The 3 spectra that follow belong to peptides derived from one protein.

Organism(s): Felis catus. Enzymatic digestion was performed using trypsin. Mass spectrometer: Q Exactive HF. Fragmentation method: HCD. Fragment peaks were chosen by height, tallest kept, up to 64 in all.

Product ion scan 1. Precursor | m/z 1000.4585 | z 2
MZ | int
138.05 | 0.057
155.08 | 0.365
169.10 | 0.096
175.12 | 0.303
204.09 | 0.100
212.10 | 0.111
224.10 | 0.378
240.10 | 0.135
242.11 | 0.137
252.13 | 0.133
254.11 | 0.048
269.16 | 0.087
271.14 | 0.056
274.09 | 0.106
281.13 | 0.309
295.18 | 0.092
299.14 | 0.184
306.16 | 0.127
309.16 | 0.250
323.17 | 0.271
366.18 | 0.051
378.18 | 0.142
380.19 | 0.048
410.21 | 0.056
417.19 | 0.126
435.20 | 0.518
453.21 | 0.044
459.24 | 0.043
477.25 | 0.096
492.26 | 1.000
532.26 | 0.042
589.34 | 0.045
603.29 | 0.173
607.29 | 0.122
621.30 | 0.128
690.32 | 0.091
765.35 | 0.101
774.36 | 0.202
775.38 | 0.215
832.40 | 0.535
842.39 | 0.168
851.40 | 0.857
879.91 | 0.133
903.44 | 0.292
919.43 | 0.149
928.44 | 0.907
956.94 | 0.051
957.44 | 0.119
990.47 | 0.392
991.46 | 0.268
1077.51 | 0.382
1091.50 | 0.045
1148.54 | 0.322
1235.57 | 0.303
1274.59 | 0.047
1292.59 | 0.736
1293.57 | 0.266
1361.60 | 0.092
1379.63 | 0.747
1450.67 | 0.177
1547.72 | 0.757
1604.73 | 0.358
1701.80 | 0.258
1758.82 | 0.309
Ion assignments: 492.26 = y4, 928.44 = y21²⁺, 851.40 = y19²⁺, 1547.72 = y17, 1379.63 = y15, 1292.59 = y14, 832.40 = y8, 435.20 = b6-H2O, 990.47 = y10, 1077.51 = y11, 224.10 = b3-H2O, 155.08 = int. GP, 1604.73 = y18, 1148.54 = y12, 281.13 = b4-H2O, 1758.82 = y20, 1235.57 = y13, 175.12 = y1, 903.44 = y9, 323.17 = int. PGPA, 991.46 = prec-H2O²⁺, 1701.80 = y19, 309.16 = int. GPGP, 775.38 = y7, 774.36 = y17²⁺, 299.14 = b4, 1450.67 = y16, 603.29 = b8-H2O, 842.39 = y19-H2O²⁺, 919.43 = y21-H2O²⁺, 378.18 = b5-H2O, 242.11 = b3, 252.13 = int. PGP, 879.91 = y20²⁺, 621.30 = b8, 306.16 = y2, 607.29 = y5, 212.10 = int. GPG, 765.35 = b10, 477.25 = int. PGPGPA, 169.10 = int. PA, 1361.60 = y15-H2O, 690.32 = y15²⁺, 271.14 = a4, 410.21 = int. PGPAS, 956.94 = y22²⁺, 1274.59 = y14-H2O, 453.21 = b6, 532.26 = b7-H2O
Call: SGPGPGPASGSASSAGPADSVMR 99%

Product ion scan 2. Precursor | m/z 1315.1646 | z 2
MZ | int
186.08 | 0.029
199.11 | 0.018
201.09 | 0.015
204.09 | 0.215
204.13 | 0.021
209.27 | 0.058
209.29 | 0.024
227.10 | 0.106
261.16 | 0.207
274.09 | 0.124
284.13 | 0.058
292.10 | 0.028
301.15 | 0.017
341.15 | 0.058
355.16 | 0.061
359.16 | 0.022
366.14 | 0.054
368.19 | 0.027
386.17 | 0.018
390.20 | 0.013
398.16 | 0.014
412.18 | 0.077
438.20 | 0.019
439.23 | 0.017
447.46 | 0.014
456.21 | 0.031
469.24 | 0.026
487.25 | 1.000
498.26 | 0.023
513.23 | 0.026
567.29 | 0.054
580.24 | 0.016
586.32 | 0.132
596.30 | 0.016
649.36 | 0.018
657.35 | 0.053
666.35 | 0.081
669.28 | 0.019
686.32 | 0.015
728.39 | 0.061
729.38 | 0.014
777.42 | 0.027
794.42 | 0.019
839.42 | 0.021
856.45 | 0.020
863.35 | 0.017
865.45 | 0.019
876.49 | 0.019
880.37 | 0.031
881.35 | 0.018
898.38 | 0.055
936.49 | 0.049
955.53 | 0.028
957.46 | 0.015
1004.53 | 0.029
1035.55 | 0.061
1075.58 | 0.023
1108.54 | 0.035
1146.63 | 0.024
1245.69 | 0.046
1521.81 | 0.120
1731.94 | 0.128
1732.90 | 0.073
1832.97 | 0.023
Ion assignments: 487.25 = y5, 261.16 = y3, 586.32 = y6, 1731.94 = y18, 1521.81 = y16, 227.10 = int. PE, 412.18 = int. QGPE, 355.16 = int. PEQ, 728.39 = y8, 284.13 = int. GPE, 341.15 = int. PEGG, 898.38 = b9, 567.29 = int. PAAQAQ, 657.35 = y7, 1108.54 = b11, 880.37 = b9-H2O, 456.21 = int. PEQT, 955.53 = y10, 368.19 = int. PAAQ, 469.24 = y5-H2O, 1832.97 = y19, 359.16 = int. EQT, 204.13 = y2, 839.42 = y9-NH3, 856.45 = y9, 669.28 = b7, 386.17 = b4, 199.11 = int. TP, 881.35 = b9-NH3, 439.23 = int. PAAQA, 201.09 = b2, 390.20 = y4
Call: AEGQGPEQTPLPAAQAQVQAAVPEGGK 99%

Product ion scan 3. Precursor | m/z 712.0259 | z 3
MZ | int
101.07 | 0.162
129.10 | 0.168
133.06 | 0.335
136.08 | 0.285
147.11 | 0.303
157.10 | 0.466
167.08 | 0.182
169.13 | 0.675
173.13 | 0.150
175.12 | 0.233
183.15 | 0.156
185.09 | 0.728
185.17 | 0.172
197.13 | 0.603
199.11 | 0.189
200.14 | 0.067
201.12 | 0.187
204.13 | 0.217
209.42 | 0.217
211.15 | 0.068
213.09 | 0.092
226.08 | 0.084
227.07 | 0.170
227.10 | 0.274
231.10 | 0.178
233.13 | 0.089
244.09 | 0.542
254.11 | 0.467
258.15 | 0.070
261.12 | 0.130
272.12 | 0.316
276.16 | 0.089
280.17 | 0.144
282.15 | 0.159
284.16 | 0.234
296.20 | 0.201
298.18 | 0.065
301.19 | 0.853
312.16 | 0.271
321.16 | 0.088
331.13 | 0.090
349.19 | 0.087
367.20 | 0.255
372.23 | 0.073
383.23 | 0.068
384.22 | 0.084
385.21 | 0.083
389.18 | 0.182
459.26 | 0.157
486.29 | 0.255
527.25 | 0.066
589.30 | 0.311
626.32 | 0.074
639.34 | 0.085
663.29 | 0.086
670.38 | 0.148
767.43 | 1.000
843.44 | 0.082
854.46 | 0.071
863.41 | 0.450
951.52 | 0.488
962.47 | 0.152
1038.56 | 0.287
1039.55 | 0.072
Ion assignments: 301.19 = y3, 244.09 = b2, 147.11 = y1, 284.16 = y3-NH3, 204.13 = y2, 227.07 = b2-NH3, 129.10 = y1-H2O, 101.07 = immonium Q, 459.26 = y5, 331.13 = b3, 226.08 = b2-H2O, 843.44 = y9, 626.32 = b6, 372.23 = y4, 527.25 = b5
Call: DQSPVVPEPVDQGPMVSAPGK 99%
Further peaks fit a co-eluting peptide: SPSLSPSPPSPIEK, 2+, precursor 711.88. Ions: 185.09 = b2, 272.12 = b3, 276.16 = y2, 385.21 = b4, 486.29 = y4, 670.38 = y6, 767.43 = y7, 854.46 = y8, 951.52 = y9

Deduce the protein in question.
Microtubule associated protein 6 (MAP6, A0ABI7ZTN6).

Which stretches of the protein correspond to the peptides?
SGPGPGPASGSASSAGPADSVMR (102-124), AEGQGPEQTPLPAAQAQVQAAVPEGGK (253-279), DQSPVVPEPVDQGPMVSAPGK (585-605).

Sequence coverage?
71 of the 770 residues, or 9%.